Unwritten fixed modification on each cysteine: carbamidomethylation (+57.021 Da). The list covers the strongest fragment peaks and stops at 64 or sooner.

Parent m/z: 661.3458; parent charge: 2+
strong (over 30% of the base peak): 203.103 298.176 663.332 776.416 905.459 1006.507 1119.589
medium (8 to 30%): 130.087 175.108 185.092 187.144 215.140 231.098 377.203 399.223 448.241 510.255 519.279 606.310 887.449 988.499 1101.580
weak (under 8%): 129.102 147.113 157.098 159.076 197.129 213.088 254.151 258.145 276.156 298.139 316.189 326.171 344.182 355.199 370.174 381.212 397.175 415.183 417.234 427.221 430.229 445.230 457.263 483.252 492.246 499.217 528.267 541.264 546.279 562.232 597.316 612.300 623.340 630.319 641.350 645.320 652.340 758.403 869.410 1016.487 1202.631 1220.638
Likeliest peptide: TTLTELGSAATEK
Match confidence: secure
Modifications: none
Calculated monoisotopic mass: 1320.6773 Da
Precursor mass error: -0.2 ppm
Bonds covered: 12 of 12
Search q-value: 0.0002
Species: Trichoplusia ni
Precursor neutral mass: 1320.677 Da
Residues whose order the peaks leave open: none
Assignments: y1-H2O at 129.102; y1-NH3 at 130.087; y1 at 147.113; internal-SA at 159.076; a2 at 175.108; b2-H2O at 185.092; internal-TL-CO at 187.144; internal-TL-H2O at 197.129; b2 at 203.103; internal-TE-H2O at 213.088; internal-TL at 215.140; internal-TE at 231.098; y2-H2O at 258.145; y2 at 276.156; b3-H2O at 298.176; b3 at 316.189; internal-LTE-H2O at 326.171; internal-LTE at 344.182; y3 at 377.203; b4-H2O at 399.223; b4 at 417.234; y4-H2O at 430.229; internal-TLTE at 445.230; y4 at 448.241; internal-LTEL at 457.263; y5 at 519.279; b5-H2O at 528.267; b5 at 546.279; y6 at 606.310; b6-H2O at 641.350; y7-H2O at 645.320; parent-H2O++ at 652.340; y7 at 663.332; y8-H2O at 758.403; y8 at 776.416; y9-H2O at 887.449; y9 at 905.459; y10-H2O at 988.499; y10 at 1006.507; y11-H2O at 1101.580; y11 at 1119.589; y12-H2O at 1202.631; y12 at 1220.638

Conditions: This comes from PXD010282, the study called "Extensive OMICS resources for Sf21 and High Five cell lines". Species in the dataset: Spodoptera frugiperda and Trichoplusia ni. Sample details: strain: High Five; material: cells; extract: tryptic peptides, high pH reversed-phase prefractionated; method: MaxQuant Andromeda peak list, HCD FTMS. Enzyme: trypsin. Processing: isotope clusters collapsed and converted to charge 1; other peaks left as measured.